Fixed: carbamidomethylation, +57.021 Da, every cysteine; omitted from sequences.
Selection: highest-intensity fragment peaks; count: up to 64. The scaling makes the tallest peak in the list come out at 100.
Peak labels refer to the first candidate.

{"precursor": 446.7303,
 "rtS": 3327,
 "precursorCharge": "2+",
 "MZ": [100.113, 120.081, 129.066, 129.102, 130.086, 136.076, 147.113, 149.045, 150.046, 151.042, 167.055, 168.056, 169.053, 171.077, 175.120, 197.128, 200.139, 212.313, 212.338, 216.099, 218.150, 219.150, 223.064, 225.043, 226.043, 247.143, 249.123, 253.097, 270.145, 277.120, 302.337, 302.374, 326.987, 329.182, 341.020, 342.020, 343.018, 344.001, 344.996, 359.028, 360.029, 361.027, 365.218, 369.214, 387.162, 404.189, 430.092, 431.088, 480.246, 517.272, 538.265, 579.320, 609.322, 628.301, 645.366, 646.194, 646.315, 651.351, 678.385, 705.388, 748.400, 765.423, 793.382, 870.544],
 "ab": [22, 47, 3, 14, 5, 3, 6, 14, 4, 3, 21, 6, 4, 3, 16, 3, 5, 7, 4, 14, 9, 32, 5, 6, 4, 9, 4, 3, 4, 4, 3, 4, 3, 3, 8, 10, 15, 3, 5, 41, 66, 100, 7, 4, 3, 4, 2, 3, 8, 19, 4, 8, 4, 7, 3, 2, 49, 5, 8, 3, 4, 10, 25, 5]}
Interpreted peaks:
mz,ion
646.32,y5
120.08,imm. F
219.15,a2
793.38,y6
517.27,y4
175.12,y1
247.14,b2
628.30,y5-H2O
404.19,y3
387.16,y3-NH3
Leading candidate: VFELNDR (confidence 0.98)
Modified residues: none | Formula: C39H61N11O13 | Theoretical neutral mass: 891.4450 Da | Mass error: +1.1 ppm | Intensity explained: 29% | Bonds covered: 5 of 6 | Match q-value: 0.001 | Protein match: ATP-dependent permease MDL1, mitochondrial (MDL1, P33310) | Protein positions: 406-412

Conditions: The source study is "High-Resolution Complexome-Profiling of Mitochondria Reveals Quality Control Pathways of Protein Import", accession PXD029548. In terms of species, the sample is from Saccharomyces cerevisiae. Conditions of this sample: material: isolated mitochondria; extract: digitonin-solubilised protein complexes, blue native gel slice; fraction: gel slice 113. The proteins had been digested by trypsin. Which instrument? Orbitrap Exploris 480.